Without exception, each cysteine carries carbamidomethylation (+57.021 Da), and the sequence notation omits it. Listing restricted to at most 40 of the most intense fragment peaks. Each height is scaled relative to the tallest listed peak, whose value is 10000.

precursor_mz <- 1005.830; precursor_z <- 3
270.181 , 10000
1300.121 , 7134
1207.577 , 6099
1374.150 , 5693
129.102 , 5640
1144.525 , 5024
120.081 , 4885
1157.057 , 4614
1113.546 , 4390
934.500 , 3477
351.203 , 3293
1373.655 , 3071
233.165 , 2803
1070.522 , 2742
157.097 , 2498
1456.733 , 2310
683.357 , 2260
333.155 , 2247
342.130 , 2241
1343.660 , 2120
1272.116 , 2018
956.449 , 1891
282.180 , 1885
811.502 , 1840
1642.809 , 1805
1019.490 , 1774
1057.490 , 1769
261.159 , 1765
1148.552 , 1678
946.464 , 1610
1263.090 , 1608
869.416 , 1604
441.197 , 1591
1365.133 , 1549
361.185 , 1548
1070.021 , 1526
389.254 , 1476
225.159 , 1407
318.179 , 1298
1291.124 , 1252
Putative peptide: GVIFGQTSSTFTFADLAKSTSGEGFQFGK
Estimated confidence: 0.99
Formula: C137H203N33O44
Monoisotopic mass: 3014.4662 Da
Bonds covered: 17 of 28
Protein: E3 SUMO-protein ligase RanBP2 (RANBP2, P49792)
Position in protein: 1935-1963
Taxon: Homo sapiens
Neutral mass: 3014.468 Da
Stretches of unproven order: G1-V2, G5-Q6, F11-F13, A14-D15, A17-K18, G22-E23, G24-Q26, F27-K29
Assigned peaks: 120.081 -> Imm-F, 129.102 -> a2, 157.097 -> b2, 233.165 -> int IF-CO, 261.159 -> int IF, 270.181 -> b3, 318.179 -> int IFG, 333.155 -> int FGQ, 351.203 -> y3, 683.357 -> y6, 869.416 -> y8, 956.449 -> y9, 1019.490 -> y19(2+), 1057.490 -> y10, 1070.021 -> y20(2+), 1070.522 -> y20(2+) 13C, 1113.546 -> y21(2+), 1144.525 -> y11, 1148.552 -> y22-NH3(2+), 1157.057 -> y22(2+), 1207.577 -> y23(2+), 1263.090 -> y24-NH3(2+), 1291.124 -> y25-H2O(2+), 1300.121 -> y25(2+), 1343.660 -> y13, 1365.133 -> y26-NH3(2+), 1456.733 -> y14, 1642.809 -> y16

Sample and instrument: The biological source of the sample is Homo sapiens. The peptides come from proteins digested with trypsin. The peptide ions were fragmented by HCD.